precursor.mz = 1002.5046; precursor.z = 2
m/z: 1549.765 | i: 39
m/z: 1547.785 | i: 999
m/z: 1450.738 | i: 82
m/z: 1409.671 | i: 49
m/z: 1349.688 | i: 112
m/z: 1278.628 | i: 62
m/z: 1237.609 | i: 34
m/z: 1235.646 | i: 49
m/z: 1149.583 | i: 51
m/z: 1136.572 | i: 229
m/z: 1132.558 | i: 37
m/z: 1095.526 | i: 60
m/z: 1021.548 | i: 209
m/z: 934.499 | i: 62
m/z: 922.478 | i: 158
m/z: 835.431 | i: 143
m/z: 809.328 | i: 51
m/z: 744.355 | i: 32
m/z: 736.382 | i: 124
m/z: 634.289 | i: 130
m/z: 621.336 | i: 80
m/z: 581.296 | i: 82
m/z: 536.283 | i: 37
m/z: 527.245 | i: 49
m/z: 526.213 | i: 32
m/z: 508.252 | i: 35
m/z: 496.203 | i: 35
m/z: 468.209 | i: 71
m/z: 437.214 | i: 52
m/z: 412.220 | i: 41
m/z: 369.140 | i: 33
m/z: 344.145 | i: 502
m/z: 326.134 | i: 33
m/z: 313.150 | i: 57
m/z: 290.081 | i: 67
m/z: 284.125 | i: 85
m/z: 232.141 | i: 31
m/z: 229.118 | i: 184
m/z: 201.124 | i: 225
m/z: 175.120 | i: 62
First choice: DLDIPTNVDVWSLVFDR [firm, 99%]
PTMs: none | Formula: C91H138N22O29 | Matched intensity: 68% | Backbone bonds with an ion: 12 of 16 | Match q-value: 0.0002 | Source protein: Phenylacetyl-CoA ligase (SMACR_04571, A0A8S9A748) | Residues: 9-25 | Observed mass: 2002.995 Da | Order not shown by the fragments: D1-L2, W11-L13, F15-D16
Peaks accounted for: 175.120 y1; 201.124 a2; 229.118 b2; 313.150 int. PTN; 326.134 b3-H2O; 344.145 b3; 412.220 int. PTNV; 437.214 y3; 527.245 int. PTNVD; 536.283 y4; 922.478 y7; 1021.548 y8; 1136.572 y9; 1235.646 y10; 1349.688 y11; 1450.738 y12; 1547.785 y13

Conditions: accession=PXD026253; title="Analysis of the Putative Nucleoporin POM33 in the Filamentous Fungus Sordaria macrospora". The material is from Sordaria macrospora. Conditions of this sample: material: mycelium; medium: biomalt maize medium (BMM), liquid; time: 3 days growth; extract: anti-TagRFP-T pulldown, in-gel tryptic digest. Digest: trypsin. Measured on Q Exactive HF. Fragment m/z values are singly charged equivalents where a charge could be assigned, and as recorded otherwise.